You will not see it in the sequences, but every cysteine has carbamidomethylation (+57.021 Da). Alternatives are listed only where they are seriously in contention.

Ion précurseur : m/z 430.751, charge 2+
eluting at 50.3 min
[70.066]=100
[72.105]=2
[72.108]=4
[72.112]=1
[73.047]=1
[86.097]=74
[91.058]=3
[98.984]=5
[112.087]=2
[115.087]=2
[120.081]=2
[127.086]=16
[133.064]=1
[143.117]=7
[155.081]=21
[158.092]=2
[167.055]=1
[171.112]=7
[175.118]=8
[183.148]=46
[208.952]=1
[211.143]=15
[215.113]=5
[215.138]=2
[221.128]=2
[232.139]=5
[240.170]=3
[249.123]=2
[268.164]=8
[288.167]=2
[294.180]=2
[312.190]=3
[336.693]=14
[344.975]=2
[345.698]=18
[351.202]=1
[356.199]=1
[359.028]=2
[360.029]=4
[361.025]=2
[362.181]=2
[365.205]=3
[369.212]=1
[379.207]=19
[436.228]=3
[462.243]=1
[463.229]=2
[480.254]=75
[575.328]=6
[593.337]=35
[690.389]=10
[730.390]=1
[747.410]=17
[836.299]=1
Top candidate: LGPLTFGR
Reliability: 0.99
Other contenders: -
Mods: none | Calculated mass: 859.4916 Da | Explained intensity: 94% | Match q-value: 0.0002 | Measured neutral mass: 859.487 Da | Order not shown by the fragments: none
Peak identities:
y1 +R 175.118
y2 +G 232.139
y3 +F 379.207
y4 +T 480.254
y5 +L 593.337
y6 +P 690.389
y6 2+ 345.698
y7 +G 747.410
b2 +LG 171.112
b3 +P 268.164
y1-NH3 158.092
y2-NH3 215.113
y3-NH3 362.181
y4-H2O 462.243
y4-NH3 463.229
y5-H2O 575.328
y5-H2O 2+ 288.167
y6-H2O 2+ 336.693
y7-NH3 730.390
y7-H2O 2+ 365.205
a2 143.117
a3 240.170
internal GP-CO 127.086
internal GP 155.081
internal PL-CO 183.148
internal PL 211.143
internal LT 215.138
internal TF-CO 221.128
internal TF 249.123
internal PLT-H2O 294.180
internal PLT 312.190
internal GPLT 369.212
imm P 70.066
imm L/I 86.097
imm R-NH3 112.087
imm F 120.081

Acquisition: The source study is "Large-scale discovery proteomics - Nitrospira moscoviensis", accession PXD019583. Derived from Nitrospira moscoviensis. The sample: run type: fraction series; strain: M-1; genome: NZ_CP011801.1; material: cells; medium: NOB mineral salts medium with nitrite; setting: membrane bioreactor, steady state; extract: soluble protein fraction, high pH reversed-phase fractionated; fraction: high pH fraction 7. Proteolysis: trypsin. The peptides were measured on Q Exactive.